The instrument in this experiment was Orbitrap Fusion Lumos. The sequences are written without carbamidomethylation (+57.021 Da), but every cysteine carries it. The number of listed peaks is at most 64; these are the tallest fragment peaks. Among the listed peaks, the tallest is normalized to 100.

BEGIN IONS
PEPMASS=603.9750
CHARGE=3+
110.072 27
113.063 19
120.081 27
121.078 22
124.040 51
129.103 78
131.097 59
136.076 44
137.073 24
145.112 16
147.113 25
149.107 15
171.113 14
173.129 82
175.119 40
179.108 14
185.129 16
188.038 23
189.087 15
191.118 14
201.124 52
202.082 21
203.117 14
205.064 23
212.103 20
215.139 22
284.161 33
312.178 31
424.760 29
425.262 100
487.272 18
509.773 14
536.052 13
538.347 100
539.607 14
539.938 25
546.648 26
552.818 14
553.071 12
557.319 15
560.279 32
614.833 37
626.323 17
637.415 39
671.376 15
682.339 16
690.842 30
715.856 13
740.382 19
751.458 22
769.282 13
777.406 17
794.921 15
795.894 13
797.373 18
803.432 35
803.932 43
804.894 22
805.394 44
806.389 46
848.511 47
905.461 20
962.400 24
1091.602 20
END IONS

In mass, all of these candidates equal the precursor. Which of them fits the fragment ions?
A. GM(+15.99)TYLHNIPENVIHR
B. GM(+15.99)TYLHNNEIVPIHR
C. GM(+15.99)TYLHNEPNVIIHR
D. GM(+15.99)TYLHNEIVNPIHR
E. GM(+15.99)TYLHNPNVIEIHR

The answer is C, GM(+15.99)TYLHNEPNVIIHR.

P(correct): 0.99
Fragment ions: {"Imm-H": 110.07, "Imm-Y": 136.08, "y1": 175.12, "b2": 205.06, "y2": 312.18, "y7²⁺": 424.76, "y3": 425.26, "y4": 538.35, "y10²⁺": 614.83, "y5": 637.42, "y11²⁺": 671.38, "y6": 751.46, "y13-NH3²⁺": 794.92, "y13²⁺": 803.43, "y13²⁺+i": 803.93, "y7": 848.51, "p²⁺": 905.46, "b8": 962.40, "y9": 1091.60}